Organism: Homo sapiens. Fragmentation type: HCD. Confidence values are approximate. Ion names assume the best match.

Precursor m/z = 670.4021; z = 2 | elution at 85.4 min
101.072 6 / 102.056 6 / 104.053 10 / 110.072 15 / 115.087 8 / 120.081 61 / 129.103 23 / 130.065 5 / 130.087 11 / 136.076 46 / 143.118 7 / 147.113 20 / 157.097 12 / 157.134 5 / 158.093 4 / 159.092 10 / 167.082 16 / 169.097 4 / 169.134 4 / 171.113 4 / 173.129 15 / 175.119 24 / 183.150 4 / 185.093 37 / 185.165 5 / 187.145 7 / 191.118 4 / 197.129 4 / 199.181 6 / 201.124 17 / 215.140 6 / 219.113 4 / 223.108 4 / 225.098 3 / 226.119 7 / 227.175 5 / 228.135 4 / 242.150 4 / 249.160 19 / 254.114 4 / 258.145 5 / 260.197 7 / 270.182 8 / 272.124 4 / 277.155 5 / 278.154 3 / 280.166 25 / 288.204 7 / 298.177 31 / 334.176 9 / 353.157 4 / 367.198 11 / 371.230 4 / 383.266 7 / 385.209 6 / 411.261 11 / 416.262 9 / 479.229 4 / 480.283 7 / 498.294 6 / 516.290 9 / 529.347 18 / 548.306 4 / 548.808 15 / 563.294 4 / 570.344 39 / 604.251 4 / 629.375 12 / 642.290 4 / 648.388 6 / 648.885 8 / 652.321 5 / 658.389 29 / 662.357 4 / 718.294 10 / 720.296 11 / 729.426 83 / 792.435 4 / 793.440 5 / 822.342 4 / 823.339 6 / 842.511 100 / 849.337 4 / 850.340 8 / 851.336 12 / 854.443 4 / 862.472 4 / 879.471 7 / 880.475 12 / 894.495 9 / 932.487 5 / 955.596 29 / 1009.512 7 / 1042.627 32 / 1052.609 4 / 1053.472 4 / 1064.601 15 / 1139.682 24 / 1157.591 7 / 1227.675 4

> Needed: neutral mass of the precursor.
1338.790 Da; that is (m/z − 1.00728) times 2.

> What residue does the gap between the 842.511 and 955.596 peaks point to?
The two peaks differ by 113.085; this matches leucine or isoleucine (L/I), residue mass 113.084.

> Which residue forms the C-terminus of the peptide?
R, arginine.

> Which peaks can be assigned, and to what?
101.072	imm Q
102.056	imm E
157.097	internal-SP-CO
158.093	y1-NH3+
167.082	internal-SP-H2O
173.129	a2+
175.119	y1+
185.093	internal-SP
199.181	internal-IL-CO
201.124	b2+
227.175	internal-IL
242.150	internal-LQ
254.114	internal-SPS-H2O
270.182	a3+
272.124	internal-SPS
280.166	b3-H2O+
288.204	y2+
298.177	b3+
367.198	b4-H2O+
385.209	b4+
411.261	internal-PSIL
416.262	y3+
480.283	b5-H2O+
498.294	b5+
529.347	y4+
570.344	y10++
658.389	y5+
729.426	y6+
793.440	b8-H2O+
842.511	y7+
955.596	y8+
1042.627	y9+
1052.609	b10+
1139.682	y10+

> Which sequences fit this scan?
LSPSILAELQLR
Posterior probability: 99%
Could also be: none

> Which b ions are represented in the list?
b2, b3, b4, b5 and b10.

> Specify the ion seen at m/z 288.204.
m/z 288.204 represents y2+, namely the last 2 residues (LR), charge 1+.